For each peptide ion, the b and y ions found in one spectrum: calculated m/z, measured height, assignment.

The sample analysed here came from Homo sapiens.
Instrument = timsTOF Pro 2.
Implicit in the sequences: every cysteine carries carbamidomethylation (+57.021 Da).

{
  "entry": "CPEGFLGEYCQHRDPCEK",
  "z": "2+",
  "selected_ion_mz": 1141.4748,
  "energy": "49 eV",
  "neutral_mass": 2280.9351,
  "mz": [444.155, 533.239, 648.266, 890.371, 941.426, 1578.642],
  "intensity": [82, 88, 100, 77, 73, 45],
  "label": ["b4", "y4", "y5", "b8", "y7", "y12"]
}

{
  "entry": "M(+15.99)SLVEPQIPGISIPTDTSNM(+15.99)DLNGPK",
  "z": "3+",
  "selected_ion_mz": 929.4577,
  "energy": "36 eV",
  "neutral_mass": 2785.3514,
  "mz": [348.159, 415.230, 703.317, 904.419, 936.954, 1092.499, 1181.623, 1405.626],
  "intensity": [74, 100, 97, 80, 87, 89, 90, 6],
  "label": ["b3", "y4", "y13(2+)", "y8", "y18(2+)", "y10", "b11", "y13"]
}

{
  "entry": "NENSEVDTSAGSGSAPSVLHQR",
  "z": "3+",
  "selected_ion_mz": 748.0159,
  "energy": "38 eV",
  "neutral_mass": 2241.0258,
  "mz": [244.093, 303.178, 358.136, 418.741, 440.236, 445.168, 526.286, 553.320, 574.210, 633.831, 652.389, 677.347, 727.871, 739.421, 785.384, 788.306, 834.919, 836.474, 889.353, 899.440, 907.511, 942.956, 976.385, 994.543, 999.977, 1034.464, 1051.564, 1138.596, 1195.618],
  "intensity": [27, 43, 42, 55, 38, 27, 38, 25, 18, 58, 22, 45, 43, 20, 100, 23, 37, 56, 36, 67, 6, 31, 16, 33, 73, 6, 43, 24, 20],
  "label": ["b2", "y2", "b3", "y7(2+)", "y3", "b4", "y10(2+)", "y4", "b5", "y13(2+)", "y5", "y14(2+)", "y15(2+)", "y6", "y16(2+)", "b7", "y17(2+)", "y7", "b8", "y18(2+)", "y8", "y19(2+)", "b9", "y9", "y20(2+)", "b21(2+)", "y10", "y11", "y12"]
}

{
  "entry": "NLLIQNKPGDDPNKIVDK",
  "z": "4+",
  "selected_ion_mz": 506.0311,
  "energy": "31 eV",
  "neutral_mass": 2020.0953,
  "mz": [262.140, 341.218, 361.208, 407.245, 474.292, 550.783, 582.361, 599.309, 602.387, 663.357, 716.430, 720.378, 774.412, 784.407, 813.483, 840.949, 928.510, 1100.558, 1197.611, 1325.706],
  "intensity": [55, 55, 45, 68, 22, 56, 10, 100, 36, 32, 83, 73, 56, 77, 68, 57, 37, 17, 30, 31],
  "label": ["y2", "b3", "y3", "y7(2+)", "y4", "y10(2+)", "b5", "y11(2+)", "y5", "y12(2+)", "y6", "y13(2+)", "b14(2+)", "y14(2+)", "y7", "y15(2+)", "y8", "y10", "y11", "y12"]
}

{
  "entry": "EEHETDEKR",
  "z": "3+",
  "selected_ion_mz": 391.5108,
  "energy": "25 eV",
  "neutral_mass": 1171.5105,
  "mz": [303.214, 324.669, 432.257, 457.720, 547.283, 648.331, 777.374],
  "intensity": [81, 88, 38, 100, 42, 55, 23],
  "label": ["y2", "y5(2+)", "y3", "y7(2+)", "y4", "y5", "y6"]
}

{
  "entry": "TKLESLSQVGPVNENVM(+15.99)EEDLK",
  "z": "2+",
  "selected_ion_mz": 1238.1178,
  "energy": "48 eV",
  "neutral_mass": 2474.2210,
  "mz": [472.277, 559.309, 672.393, 759.425, 780.344, 986.552, 993.456, 1353.737, 1489.684],
  "intensity": [54, 100, 34, 39, 54, 28, 39, 38, 47],
  "label": ["b4", "b5", "b6", "b7", "y6", "b9", "y8", "b13", "y13"]
}